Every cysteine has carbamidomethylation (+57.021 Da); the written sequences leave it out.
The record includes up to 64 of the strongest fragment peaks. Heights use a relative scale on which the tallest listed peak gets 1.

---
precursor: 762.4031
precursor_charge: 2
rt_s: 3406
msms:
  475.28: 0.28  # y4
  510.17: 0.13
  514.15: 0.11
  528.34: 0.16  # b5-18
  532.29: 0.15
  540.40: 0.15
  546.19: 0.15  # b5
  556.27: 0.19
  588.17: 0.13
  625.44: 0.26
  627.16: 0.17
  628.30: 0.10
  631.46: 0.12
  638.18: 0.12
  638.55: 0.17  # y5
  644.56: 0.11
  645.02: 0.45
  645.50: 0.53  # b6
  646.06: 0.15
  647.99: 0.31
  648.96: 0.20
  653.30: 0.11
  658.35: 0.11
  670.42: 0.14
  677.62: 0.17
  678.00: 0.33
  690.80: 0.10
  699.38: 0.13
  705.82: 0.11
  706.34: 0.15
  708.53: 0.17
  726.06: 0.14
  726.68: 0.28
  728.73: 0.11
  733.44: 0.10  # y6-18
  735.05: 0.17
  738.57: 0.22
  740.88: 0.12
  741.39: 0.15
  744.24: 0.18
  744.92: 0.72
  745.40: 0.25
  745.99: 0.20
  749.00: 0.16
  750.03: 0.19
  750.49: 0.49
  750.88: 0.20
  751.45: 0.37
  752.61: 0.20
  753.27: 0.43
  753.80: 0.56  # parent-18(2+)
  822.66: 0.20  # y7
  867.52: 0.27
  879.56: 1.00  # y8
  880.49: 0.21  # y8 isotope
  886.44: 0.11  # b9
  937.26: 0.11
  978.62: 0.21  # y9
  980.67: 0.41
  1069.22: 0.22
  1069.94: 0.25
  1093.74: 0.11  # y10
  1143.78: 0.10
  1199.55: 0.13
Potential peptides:
1. LSETDVGALYSQLK (99%)
Formula: C67H110N16O24 | Calculated mass: 1522.7879 Da | Error: +2.5 ppm | Cleavages seen: 6 of 13 | Observed mass: 1522.792 Da | Order not fixed by the main ion series: L1-T4, A8-L9, S11-K14

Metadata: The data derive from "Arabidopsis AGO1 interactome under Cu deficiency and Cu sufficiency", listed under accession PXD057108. The biological material was derived from Arabidopsis thaliana. Recorded for this sample: strain: Col-0; material: seedlings; time: 12 days growth; extract: Strep-Tactin affinity purification of TST-AGO1 complexes. Protease for the digest: trypsin. Instrument: Orbitrap Fusion, CID. Fragment masses are of low resolution, good to about 0.5 m/z.